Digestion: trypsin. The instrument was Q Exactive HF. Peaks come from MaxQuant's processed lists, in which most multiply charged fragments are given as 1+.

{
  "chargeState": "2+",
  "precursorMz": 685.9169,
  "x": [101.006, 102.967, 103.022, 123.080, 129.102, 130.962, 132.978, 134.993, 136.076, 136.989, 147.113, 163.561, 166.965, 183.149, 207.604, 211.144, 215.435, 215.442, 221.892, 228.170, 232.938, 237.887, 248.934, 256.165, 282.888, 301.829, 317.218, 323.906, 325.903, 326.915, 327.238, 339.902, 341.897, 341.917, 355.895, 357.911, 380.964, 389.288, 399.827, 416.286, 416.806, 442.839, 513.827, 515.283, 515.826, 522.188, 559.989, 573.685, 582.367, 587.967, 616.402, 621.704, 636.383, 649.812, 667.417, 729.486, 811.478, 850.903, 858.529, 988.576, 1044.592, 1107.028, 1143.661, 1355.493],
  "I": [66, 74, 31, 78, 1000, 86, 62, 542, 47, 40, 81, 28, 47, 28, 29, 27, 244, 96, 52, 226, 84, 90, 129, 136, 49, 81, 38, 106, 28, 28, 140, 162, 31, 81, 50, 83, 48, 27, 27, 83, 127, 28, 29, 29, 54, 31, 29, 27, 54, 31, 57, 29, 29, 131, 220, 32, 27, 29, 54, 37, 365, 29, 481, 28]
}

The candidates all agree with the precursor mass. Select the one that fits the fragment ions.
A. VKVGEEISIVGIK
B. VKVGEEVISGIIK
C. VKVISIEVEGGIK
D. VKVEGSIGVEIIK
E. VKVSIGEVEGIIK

Answer: A

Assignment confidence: 0.99
Peak annotations:
mz,ion
147.113,y1
317.218,y3
416.286,y4
616.402,y6
729.486,y7
858.529,y8
1044.592,y10
1143.661,y11
636.383,y12++
228.170,b2
327.238,b3
129.102,y1-H2O
211.144,b2-NH3